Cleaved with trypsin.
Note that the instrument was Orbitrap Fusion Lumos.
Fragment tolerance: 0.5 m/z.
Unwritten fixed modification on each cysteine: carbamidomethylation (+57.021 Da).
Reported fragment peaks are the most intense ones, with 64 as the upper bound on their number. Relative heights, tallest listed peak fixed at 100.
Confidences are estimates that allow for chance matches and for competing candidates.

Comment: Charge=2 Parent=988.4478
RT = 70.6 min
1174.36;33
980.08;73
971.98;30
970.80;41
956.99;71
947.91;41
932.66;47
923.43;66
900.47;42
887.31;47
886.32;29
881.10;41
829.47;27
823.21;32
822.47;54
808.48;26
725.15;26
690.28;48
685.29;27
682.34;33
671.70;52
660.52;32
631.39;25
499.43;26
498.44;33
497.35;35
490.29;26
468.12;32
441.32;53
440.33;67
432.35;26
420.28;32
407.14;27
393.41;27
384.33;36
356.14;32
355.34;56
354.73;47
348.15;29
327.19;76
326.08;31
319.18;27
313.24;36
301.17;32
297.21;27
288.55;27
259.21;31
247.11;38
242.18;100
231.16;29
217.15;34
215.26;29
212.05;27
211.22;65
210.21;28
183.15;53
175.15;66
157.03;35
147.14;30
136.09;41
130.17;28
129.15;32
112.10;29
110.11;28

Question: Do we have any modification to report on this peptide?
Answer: Yes, the following: oxidation on M12.

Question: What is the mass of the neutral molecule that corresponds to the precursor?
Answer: Mass (neutral) 1974.881 Da, computed as (m/z − 1.00728) × 2.

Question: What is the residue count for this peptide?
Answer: Peptide length = 17 residues.

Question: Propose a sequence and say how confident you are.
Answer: LPSGIGYDWTGM[Oxidation]SYQER
Confidence in the match: secure, 99%
Alternatives: n/a

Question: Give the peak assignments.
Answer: y1 at 175.15 | y3 at 432.35 | y5 at 682.34 | y6 at 829.47 | y7 at 886.32 | b2 at 211.22 | b4 at 355.34 | a2 at 183.15 | imm. Y at 136.09

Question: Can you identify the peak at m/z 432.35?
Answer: At m/z 432.35: y3, corresponding to the last 3 residues (QER), charge 1+.